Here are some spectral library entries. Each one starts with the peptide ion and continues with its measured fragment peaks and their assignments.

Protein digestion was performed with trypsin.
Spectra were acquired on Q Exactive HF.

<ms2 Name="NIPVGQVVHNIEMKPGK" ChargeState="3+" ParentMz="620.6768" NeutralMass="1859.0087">
<mass_to_charge>129.102 141.102 147.112 155.118 169.134 175.119 183.113 197.128 200.139 204.134 228.134 237.122 301.187 343.233 382.208 429.280 481.276 544.965 560.320 580.340 674.344 675.355 689.370 690.377 717.400 718.888 753.371 757.409 768.418 773.416 802.445 808.933 816.949 916.485 974.505 1053.557 1073.569 1152.612 1204.607 1332.711</mass_to_charge>
<int>197 111 82 184 314 88 152 119 999 83 170 94 525 79 108 79 79 222 83 69 128 78 79 85 75 393 81 95 165 74 74 74 611 101 77 138 110 74 80 163</int>
<ion>"y1-H2O" "" "y1" "" "internal PV-CO" "" "" "internal PV" "a2" "y2" "b2" "" "y3" "" "internal PVGQ" "y4" "b5" "y15^3" "y5" "" "" "" "y6" "y12^2" "" "y13^2" "" "" "y14^2" "" "y7" "" "y15^2" "y8" "" "y9" "" "y10" "" ""</ion>
</ms2>
Estimated probability: 99%